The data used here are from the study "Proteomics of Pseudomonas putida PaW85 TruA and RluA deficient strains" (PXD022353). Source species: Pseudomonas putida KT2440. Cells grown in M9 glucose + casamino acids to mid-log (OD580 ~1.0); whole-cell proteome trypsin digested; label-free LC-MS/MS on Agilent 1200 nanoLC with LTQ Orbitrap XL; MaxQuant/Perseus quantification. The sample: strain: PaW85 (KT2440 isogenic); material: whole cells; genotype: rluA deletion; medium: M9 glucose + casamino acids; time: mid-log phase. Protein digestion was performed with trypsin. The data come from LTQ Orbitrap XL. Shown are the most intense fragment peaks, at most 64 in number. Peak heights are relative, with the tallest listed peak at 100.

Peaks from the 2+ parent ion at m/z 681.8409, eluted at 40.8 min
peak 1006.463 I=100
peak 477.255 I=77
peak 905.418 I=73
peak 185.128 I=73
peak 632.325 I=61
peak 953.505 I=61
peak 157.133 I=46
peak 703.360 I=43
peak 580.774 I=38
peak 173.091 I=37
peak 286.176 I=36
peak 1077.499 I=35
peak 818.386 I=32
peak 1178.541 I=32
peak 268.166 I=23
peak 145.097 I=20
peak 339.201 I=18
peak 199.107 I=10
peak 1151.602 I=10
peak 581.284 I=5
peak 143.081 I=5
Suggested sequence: IATATSDAPTASEK [99%]
Chemical formula: C56H95N15O24
Calculated mass: 1361.6674 Da
Explained intensity: 81%
Cleavages seen: 7 of 13
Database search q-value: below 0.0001
From protein: Transcriptional regulator, tetR family (PP_3300, Q88HQ3)
Species: Pseudomonas putida
Residues the ladder does not order: I1-A2, P9-K14
Assignments:
  145.097 internal AT-CO
  157.133 a2
  173.091 internal AT
  185.128 b2
  199.107 internal PT
  268.166 b3-H2O
  286.176 b3
  339.201 b4-H2O
  580.774 y12-H2O^2
  632.325 y6
  703.360 y7
  818.386 y8
  905.418 y9
  1006.463 y10
  1077.499 y11
  1178.541 y12